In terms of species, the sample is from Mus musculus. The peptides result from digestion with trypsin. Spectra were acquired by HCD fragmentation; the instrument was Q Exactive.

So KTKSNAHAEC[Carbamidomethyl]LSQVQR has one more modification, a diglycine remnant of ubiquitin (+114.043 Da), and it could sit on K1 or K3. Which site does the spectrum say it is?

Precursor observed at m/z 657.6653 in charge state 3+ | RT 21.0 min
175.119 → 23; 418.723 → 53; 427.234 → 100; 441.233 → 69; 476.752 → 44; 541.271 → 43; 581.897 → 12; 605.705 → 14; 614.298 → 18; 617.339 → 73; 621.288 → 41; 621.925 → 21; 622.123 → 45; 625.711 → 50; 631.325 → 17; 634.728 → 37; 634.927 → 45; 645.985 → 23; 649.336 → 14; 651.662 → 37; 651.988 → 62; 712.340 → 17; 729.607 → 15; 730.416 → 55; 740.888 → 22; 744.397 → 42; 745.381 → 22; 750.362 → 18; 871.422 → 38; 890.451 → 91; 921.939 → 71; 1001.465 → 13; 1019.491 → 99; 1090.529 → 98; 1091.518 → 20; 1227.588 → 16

The fragment evidence, y14²⁺ at 871.422 and y15²⁺ at 921.939, agrees with K3 but not with K1. With the modification at K3, the peptide reads KTK[GG]SNAHAEC[Carbamidomethyl]LSQVQR.

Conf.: fairly confident
Could also be: K[GG]TKSNAHAEC[Carbamidomethyl]LSQVQR, doubtful
Identified fragments (top candidate): 175.119 = y1 | 441.233 = b7²⁺ | 476.752 = b8²⁺ | 541.271 = b9²⁺ | 614.298 = y10²⁺ | 617.339 = y5 | 621.288 = b10²⁺ | 651.662 = p-H2O³⁺ | 651.988 = p-NH3³⁺ | 712.340 = b12-H2O²⁺ | 730.416 = y6 | 744.397 = b6 | 750.362 = y13²⁺ | 871.422 = y14²⁺ | 890.451 = y7 | 921.939 = y15²⁺ | 1019.491 = y8 | 1090.529 = y9 | 1227.588 = y10